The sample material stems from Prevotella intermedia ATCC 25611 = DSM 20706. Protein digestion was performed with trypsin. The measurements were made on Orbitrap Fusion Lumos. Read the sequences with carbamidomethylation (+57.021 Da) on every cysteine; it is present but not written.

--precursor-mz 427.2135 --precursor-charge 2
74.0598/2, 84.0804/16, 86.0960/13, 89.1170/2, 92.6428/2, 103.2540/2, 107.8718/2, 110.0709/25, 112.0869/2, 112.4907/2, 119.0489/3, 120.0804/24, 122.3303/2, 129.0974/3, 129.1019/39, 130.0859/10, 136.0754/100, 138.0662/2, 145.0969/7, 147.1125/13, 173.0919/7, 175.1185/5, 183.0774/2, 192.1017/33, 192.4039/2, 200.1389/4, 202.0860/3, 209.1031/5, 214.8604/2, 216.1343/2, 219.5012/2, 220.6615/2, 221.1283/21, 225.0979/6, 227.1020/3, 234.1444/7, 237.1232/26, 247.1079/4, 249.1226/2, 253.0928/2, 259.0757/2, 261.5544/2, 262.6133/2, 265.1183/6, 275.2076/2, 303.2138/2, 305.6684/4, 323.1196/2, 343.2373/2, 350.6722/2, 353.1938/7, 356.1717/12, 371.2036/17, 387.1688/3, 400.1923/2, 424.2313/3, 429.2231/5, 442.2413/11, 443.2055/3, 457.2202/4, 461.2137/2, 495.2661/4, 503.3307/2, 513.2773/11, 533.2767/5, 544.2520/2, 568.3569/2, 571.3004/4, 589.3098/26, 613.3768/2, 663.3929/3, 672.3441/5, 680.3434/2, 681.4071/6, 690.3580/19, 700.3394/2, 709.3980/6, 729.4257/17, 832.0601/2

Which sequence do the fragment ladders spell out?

The precursor's neutral mass is 852.412 Da, given m/z 427.2135 and charge 2+.

The y series goes from the C-terminus, and its starting value is water plus a proton (19.018):
y1 147.1125: +128.0947 = K
y2 234.1444: +87.0319 = S
y3 371.2036: +137.0592 = H
y4 442.2413: +71.0377 = A
y5 589.3098: +147.0685 = F
y6 690.3580: +101.0482 = T
From the end of the y ladder to the whole peptide (MH+): 163.06 = Y

The matched peptide reads YTFAHSK and has a calculated mass of 852.413 Da.

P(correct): 99%
Matched peaks:
* 136.0754 = imm(Y)
* 129.1019 = y(1)-H2O
* 589.3098 = y(5)
* 237.1232 = a(2)
* 110.0709 = imm(H)
* 120.0804 = imm(F)
* 221.1283 = int(TF-CO)
* 690.3580 = y(6)
* 371.2036 = y(3)
* 84.0804 = imm(K-NH3)
* 147.1125 = y(1)
* 356.1717 = int(FAH)
* 442.2413 = y(4)
* 130.0859 = y(1)-NH3
* 234.1444 = y(2)
* 353.1938 = y(3)-H2O
* 265.1183 = b(2)
* 225.0979 = int(HS)
* 209.1031 = int(AH)
* 672.3441 = y(6)-H2O
* 247.1079 = b(2)-H2O
* 457.2202 = int(TFAH)
* 571.3004 = y(5)-H2O
* 443.2055 = int(FAHS)
* 424.2313 = y(4)-H2O
* 249.1226 = int(TF)
* 74.0598 = imm(T)
* 216.1343 = y(2)-H2O